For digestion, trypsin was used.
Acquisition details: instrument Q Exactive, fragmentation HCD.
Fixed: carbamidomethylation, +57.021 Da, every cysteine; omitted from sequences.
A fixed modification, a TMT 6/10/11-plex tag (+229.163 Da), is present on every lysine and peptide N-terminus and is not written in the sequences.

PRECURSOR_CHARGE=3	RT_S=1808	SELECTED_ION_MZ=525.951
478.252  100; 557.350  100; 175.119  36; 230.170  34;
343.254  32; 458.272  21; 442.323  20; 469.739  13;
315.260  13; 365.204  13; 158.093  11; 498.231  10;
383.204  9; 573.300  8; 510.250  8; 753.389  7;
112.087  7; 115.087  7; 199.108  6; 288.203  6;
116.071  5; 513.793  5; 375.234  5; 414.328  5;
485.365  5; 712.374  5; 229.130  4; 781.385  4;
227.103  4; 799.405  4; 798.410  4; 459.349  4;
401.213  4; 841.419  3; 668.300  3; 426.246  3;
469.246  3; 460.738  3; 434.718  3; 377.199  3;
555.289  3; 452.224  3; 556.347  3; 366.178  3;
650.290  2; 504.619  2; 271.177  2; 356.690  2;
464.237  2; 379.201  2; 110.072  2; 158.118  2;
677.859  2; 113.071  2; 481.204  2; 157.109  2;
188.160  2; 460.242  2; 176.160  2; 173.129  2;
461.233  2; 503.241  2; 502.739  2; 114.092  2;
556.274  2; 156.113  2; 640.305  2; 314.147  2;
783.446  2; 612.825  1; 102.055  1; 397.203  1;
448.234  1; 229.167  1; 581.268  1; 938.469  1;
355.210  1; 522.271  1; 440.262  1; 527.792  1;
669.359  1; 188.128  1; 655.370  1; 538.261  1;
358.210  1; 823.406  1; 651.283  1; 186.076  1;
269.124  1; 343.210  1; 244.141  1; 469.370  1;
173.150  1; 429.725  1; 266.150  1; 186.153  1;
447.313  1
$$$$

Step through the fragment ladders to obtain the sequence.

The uncharged mass of the precursor at m/z 525.951 (3+) is 1574.831 Da.

y series read C-terminus first; origin at water plus a proton (19.018):
y1 175.119: +156.101 = R
y2 288.203: +113.084 = L/I
y3 375.234: +87.031 = S
y4 522.271: +147.037 = M(+15.99)
From the end of the y ladder to the whole peptide (MH+): 1053.57 = a gap (residues unknown)

b-ion ladder, read starting at the N-terminus, from a single proton (1.007):
b1 343.254: +342.247 = L/I with the terminal +229.16
b2 442.323: +99.069 = V
b3 557.350: +115.027 = D
b5 783.446: +226.096 = tentatively E + P, order unknown

Given the precursor mass, the b ion at 783.446 and the y ion at 522.271 break bonds that are 271.13 apart: tentatively D + R, order unknown

These singly charged ions give only part of the sequence: LVD(226.096 Da)(271.13 Da)M(+15.99)SLR. L stands for leucine or isoleucine, which have the same mass.

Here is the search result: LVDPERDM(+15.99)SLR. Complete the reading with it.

The gap of 226.096 is PE, calculated 226.095.
The gap of 271.13 is RD, calculated 271.128.
Calculated mass 1574.829 Da; observed 1574.831 Da.

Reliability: 99%
Interpreted peaks: {"175.119": "y(1) +R", "288.203": "y(2) +L", "375.234": "y(3) +S", "522.271": "y(4) +M(+15.99)", "397.203": "y(6)^2 +RD", "510.250": "y(8)^2 +PE", "343.254": "b(1) +L", "442.323": "b(2) +V", "557.350": "b(3) +D", "783.446": "b(5) +PE", "527.792": "b(7)^2 +RD", "157.109": "y(1)-H2O", "158.093": "y(1)-NH3", "271.177": "y(2)-NH3", "358.210": "y(3)-NH3", "458.272": "y(4)-CH4SO", "573.300": "y(5)-CH4SO", "365.204": "y(6)-CH4SO^2", "478.252": "y(8)-CH4SO^2", "315.260": "a(1)", "414.328": "a(2)", "504.619": "parent-CH4SO^3", "383.204": "int. PER", "498.231": "int. DPER", "102.055": "Imm-E", "112.087": "Imm-R-NH3", "230.170": "tag ion"}